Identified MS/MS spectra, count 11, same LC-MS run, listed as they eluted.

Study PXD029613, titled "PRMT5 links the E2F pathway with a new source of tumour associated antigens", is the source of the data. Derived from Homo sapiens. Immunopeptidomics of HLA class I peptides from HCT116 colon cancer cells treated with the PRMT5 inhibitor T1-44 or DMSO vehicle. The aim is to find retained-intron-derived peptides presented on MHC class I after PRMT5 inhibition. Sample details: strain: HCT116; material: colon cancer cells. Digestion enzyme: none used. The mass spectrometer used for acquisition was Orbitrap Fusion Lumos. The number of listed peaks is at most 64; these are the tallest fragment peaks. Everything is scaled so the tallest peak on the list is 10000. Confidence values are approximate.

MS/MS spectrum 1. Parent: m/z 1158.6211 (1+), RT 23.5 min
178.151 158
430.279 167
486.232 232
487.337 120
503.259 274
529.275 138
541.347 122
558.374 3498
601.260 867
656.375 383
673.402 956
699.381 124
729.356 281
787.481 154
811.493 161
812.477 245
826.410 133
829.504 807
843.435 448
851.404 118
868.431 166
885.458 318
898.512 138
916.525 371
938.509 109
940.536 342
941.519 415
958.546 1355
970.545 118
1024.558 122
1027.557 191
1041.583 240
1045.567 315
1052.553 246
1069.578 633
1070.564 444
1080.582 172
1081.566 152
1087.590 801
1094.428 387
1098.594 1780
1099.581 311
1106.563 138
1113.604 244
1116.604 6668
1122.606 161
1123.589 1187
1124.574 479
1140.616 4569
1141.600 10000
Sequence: AEERDKRLAA
Assignment confidence: very high
Monoisotopic mass: 1157.6153 Da
Mass error: -1.3 ppm
Peaks accounted for: 430.28 (y4), 558.37 (y5), 673.40 (y6), 829.50 (y7), 958.55 (y8), 1087.59 (y9), 486.23 (b4), 601.26 (b5), 729.36 (b6), 885.46 (b7), 1069.58 (b9), 541.35 (y5-NH3), 656.38 (y6-NH3), 811.49 (y7-H2O), 812.48 (y7-NH3), 940.54 (y8-H2O), 941.52 (y8-NH3), 1070.56 (y9-NH3), 868.43 (b7-NH3), 1052.55 (b9-NH3), 1041.58 (a9), 1140.62 (parent-H2O), 1141.60 (parent-NH3), 529.28 (internal ERDK)

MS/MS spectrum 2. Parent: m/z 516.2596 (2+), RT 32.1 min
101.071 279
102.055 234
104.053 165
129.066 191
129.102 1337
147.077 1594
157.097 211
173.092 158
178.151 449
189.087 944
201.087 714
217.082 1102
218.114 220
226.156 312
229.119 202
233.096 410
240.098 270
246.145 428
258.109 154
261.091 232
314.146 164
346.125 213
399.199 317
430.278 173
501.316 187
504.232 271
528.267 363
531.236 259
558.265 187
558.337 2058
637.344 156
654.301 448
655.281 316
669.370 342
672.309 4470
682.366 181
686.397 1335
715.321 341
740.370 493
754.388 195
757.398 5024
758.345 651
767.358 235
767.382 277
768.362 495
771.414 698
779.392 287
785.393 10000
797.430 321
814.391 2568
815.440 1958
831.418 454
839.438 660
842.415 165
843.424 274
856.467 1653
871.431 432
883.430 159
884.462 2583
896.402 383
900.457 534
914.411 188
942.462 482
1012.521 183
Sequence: SEEQGARLAA
Assignment confidence: very high
Monoisotopic mass: 1030.5043 Da
Mass error: +0.3 ppm
Peaks accounted for: 430.28 (y4), 501.32 (y5), 558.34 (y6), 686.40 (y7), 815.44 (y8), 217.08 (b2), 346.13 (b3), 758.35 (b7), 871.43 (b8), 942.46 (b9), 669.37 (y7-NH3), 797.43 (y8-H2O), 189.09 (a2), 101.07 (imm Q), 102.06 (imm E)
Another precursor seems to contribute: AERNSNLVGA [z=2] - 147.08 (y2), 201.09 (b2), 246.15 (y3), 558.27 (b5), 672.31 (b6), 785.39 (b7), 884.46 (b8)

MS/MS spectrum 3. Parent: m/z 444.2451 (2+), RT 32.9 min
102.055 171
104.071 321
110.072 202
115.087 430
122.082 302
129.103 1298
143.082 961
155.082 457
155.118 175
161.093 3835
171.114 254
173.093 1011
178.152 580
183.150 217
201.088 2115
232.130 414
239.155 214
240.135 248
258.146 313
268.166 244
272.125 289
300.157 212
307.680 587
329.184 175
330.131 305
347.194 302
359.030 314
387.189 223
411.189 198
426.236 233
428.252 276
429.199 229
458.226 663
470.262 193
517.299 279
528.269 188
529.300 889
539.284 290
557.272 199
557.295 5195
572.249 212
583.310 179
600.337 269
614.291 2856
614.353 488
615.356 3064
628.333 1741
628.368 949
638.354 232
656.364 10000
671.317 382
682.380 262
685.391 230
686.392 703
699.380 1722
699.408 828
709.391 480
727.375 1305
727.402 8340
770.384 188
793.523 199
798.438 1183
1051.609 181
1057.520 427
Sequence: KEEAVVAAA
Assignment confidence: very high
Monoisotopic mass: 886.4760 Da
Mass error: -0.4 ppm
Peaks accounted for: 161.09 (y2), 232.13 (y3), 258.15 (b2), 387.19 (b3), 458.23 (b4), 557.30 (b5), 656.36 (b6), 727.40 (b7), 798.44 (b8), 143.08 (y2-H2O), 240.14 (b2-H2O), 539.28 (b5-H2O), 638.35 (b6-H2O), 709.39 (b7-H2O), 529.30 (a5), 628.37 (a6), 699.41 (a7), 171.11 (internal AV), 173.09 (internal EA-CO), 201.09 (internal EA), 300.16 (internal EAV), 330.13 (internal EEA), 429.20 (internal EEAV), 102.06 (imm E)

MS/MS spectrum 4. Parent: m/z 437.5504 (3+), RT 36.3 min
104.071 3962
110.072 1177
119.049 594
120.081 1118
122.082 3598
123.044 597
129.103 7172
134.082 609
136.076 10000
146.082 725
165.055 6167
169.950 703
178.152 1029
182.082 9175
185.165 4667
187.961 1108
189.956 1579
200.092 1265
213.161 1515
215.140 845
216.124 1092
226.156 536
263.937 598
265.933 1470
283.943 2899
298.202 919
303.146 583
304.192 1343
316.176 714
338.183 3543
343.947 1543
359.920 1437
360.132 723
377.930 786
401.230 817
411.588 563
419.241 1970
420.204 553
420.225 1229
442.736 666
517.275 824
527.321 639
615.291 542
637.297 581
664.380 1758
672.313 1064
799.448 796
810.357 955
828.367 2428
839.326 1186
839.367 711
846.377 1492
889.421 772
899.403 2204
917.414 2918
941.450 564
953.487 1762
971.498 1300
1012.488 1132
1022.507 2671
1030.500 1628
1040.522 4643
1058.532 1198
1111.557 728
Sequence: VLDKAHYGSSAY
Assignment confidence: very high
Monoisotopic mass: 1309.6303 Da
Mass error: -0.7 ppm
Peaks accounted for: 182.08 (y1), 213.16 (b2), 527.32 (b5), 664.38 (b6), 442.74 (b8^2), 971.50 (b9), 1058.53 (b10), 953.49 (b9-H2O), 1040.52 (b10-H2O), 1111.56 (b11-H2O), 185.17 (a2), 110.07 (imm H), 136.08 (imm Y)

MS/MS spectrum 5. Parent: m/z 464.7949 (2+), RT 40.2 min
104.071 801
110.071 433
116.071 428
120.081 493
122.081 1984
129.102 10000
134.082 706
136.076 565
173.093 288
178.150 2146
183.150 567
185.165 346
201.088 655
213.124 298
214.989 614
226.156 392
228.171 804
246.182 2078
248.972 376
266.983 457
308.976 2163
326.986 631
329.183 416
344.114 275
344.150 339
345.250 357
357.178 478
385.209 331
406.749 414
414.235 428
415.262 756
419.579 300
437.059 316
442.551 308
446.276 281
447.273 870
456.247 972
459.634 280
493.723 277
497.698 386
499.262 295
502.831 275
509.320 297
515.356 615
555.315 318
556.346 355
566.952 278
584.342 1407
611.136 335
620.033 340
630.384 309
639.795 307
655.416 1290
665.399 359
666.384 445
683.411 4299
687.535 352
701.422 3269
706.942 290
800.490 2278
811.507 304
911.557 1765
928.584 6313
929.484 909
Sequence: KVADGLVKV
Assignment confidence: very high
Monoisotopic mass: 927.5753 Da
Mass error: -0.1 ppm
Peaks accounted for: 246.18 (y2), 345.25 (y3), 515.36 (y5), 630.38 (y6), 701.42 (y7), 800.49 (y8), 228.17 (b2), 414.24 (b4), 584.34 (b6), 683.41 (b7), 811.51 (b8), 665.40 (b7-H2O), 666.38 (b7-NH3), 556.35 (a6), 655.42 (a7), 928.58 (parent), 357.18 (internal ADGL), 385.21 (internal DGLV)

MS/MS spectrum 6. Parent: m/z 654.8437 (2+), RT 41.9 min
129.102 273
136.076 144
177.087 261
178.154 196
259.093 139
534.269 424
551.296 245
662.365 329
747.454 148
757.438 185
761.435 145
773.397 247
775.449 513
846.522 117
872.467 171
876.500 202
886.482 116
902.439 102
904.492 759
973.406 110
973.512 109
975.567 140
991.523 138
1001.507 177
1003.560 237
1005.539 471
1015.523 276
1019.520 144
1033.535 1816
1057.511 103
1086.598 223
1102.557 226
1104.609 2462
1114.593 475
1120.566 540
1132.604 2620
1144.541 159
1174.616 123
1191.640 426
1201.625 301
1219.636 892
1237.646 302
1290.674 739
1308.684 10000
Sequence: RTFEKIEEVSA
Assignment confidence: very high
Monoisotopic mass: 1307.6721 Da
Mass error: +0.5 ppm
Peaks accounted for: 177.09 (y2), 534.27 (b4), 662.37 (b5), 775.45 (b6), 904.49 (b7), 1033.54 (b8), 1132.60 (b9), 1219.64 (b10), 757.44 (b6-H2O), 886.48 (b7-H2O), 1015.52 (b8-H2O), 1114.59 (b9-H2O), 1201.63 (b10-H2O), 747.45 (a6), 876.50 (a7), 1005.54 (a8), 1104.61 (a9), 1191.64 (a10), 1308.68 (parent)

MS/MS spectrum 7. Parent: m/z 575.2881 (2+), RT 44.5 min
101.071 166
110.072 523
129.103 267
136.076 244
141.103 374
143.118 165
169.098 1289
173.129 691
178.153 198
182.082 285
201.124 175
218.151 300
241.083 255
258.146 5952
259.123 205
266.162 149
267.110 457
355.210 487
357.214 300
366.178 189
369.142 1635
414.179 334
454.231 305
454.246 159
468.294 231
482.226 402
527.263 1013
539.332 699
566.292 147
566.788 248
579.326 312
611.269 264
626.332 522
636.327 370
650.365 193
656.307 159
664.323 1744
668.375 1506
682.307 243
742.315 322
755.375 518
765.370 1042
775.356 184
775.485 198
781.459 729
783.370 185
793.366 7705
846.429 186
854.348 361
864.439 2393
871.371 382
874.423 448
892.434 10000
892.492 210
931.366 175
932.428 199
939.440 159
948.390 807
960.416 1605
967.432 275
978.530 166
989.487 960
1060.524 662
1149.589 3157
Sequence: HEFLHEVPAA
Assignment confidence: very high
Monoisotopic mass: 1148.5615 Da
Mass error: +0.2 ppm
Peaks accounted for: 258.15 (y3), 357.21 (y4), 267.11 (b2), 414.18 (b3), 527.26 (b4), 664.32 (b5), 793.37 (b6), 892.43 (b7), 989.49 (b8), 1060.52 (b9), 775.36 (b6-H2O), 874.42 (b7-H2O), 636.33 (a5), 765.37 (a6), 864.44 (a7), 141.10 (internal PA-CO), 169.10 (internal PA), 366.18 (internal HEV), 110.07 (imm H)

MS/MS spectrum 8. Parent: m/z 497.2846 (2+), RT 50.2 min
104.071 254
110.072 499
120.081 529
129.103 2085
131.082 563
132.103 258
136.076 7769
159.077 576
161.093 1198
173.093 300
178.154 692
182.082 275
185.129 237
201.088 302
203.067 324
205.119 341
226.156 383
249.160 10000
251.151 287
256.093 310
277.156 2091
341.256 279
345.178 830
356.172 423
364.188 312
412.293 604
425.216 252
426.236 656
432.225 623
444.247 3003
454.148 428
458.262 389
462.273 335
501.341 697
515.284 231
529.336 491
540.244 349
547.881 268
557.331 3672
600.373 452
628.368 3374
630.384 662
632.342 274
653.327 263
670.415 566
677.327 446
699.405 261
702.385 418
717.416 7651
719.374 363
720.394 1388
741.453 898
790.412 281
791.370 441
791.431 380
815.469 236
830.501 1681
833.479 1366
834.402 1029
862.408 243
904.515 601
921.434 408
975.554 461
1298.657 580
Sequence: YLSEKVLAA
Assignment confidence: very high
Monoisotopic mass: 992.5542 Da
Mass error: +0.4 ppm
Peaks accounted for: 161.09 (y2), 501.34 (y5), 630.38 (y6), 717.42 (y7), 830.50 (y8), 277.16 (b2), 364.19 (b3), 720.39 (b6), 833.48 (b7), 904.52 (b8), 699.41 (y7-H2O), 702.39 (b6-H2O), 815.47 (b7-H2O), 444.25 (b8-NH3^2), 249.16 (a2), 185.13 (internal LA), 341.26 (internal KVL), 345.18 (internal SEK), 412.29 (internal KVLA), 458.26 (internal LSEK), 136.08 (imm Y)

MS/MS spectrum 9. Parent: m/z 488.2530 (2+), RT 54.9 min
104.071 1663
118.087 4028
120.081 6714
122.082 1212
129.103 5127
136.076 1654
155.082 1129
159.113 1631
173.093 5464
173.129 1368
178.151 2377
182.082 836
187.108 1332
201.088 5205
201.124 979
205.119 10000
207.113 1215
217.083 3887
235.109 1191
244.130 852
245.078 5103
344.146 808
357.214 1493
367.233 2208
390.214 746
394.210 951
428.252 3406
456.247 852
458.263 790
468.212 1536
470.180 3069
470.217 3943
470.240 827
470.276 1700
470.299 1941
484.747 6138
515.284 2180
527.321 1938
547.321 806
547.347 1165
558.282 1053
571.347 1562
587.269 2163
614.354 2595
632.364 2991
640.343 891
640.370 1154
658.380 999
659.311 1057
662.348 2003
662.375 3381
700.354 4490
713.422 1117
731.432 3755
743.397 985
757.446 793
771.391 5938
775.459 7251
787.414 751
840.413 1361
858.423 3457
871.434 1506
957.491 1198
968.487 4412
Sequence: DEVKDLASV
Assignment confidence: very high
Monoisotopic mass: 974.4920 Da
Mass error: -0.6 ppm
Peaks accounted for: 118.09 (y1), 205.12 (y2), 632.36 (y6), 731.43 (y7), 245.08 (b2), 344.15 (b3), 587.27 (b5), 700.35 (b6), 771.39 (b7), 858.42 (b8), 187.11 (y2-H2O), 614.35 (y6-H2O), 713.42 (y7-H2O), 357.21 (y7-H2O^2), 840.41 (b8-H2O), 217.08 (a2), 743.40 (a7), 428.25 (internal KDLA)

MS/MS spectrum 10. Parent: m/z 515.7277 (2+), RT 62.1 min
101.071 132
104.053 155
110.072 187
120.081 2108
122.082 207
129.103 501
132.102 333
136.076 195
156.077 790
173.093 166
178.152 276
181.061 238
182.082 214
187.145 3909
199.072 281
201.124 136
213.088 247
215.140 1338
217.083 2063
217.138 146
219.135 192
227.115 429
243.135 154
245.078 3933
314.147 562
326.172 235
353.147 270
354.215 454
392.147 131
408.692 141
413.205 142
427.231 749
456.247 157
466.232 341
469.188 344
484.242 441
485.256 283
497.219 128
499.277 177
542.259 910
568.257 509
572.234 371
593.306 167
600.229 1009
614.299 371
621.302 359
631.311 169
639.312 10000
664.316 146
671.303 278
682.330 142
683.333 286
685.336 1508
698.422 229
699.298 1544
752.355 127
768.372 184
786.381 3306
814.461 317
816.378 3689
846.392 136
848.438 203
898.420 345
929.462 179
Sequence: DEFPDLSAH
Assignment confidence: very high
Monoisotopic mass: 1029.4403 Da
Mass error: +0.5 ppm
Peaks accounted for: 156.08 (y1), 227.12 (y2), 314.15 (y3), 427.23 (y4), 542.26 (y5), 639.31 (y6), 786.38 (y7), 245.08 (b2), 392.15 (b3), 621.30 (y6-H2O), 768.37 (y7-H2O), 699.30 (b6-H2O), 217.08 (a2), 201.12 (internal LS), 213.09 (internal PD), 326.17 (internal PDL), 413.21 (internal PDLS), 484.24 (internal PDLSA), 110.07 (imm H), 120.08 (imm F)

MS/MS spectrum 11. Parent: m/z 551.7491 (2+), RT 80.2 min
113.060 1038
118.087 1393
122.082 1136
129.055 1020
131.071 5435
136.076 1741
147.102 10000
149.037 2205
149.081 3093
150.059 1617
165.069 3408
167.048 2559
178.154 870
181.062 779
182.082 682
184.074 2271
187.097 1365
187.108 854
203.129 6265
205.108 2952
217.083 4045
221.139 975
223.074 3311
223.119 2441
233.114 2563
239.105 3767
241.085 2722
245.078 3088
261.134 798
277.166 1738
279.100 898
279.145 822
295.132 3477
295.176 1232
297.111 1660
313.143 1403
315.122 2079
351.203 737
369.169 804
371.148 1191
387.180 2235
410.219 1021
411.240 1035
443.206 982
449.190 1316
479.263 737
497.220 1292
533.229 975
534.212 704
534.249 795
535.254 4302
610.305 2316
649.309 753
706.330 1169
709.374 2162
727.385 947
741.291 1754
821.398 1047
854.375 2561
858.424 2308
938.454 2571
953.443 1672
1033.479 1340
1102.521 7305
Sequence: DEMDLHLVM
Assignment confidence: very high
Monoisotopic mass: 1101.4835 Da
Mass error: +0.2 ppm
Peaks accounted for: 150.06 (y1), 727.39 (y6), 858.42 (y7), 245.08 (b2), 741.29 (b6), 371.15 (b6^2), 854.38 (b7), 953.44 (b8), 709.37 (y6-H2O), 217.08 (a2)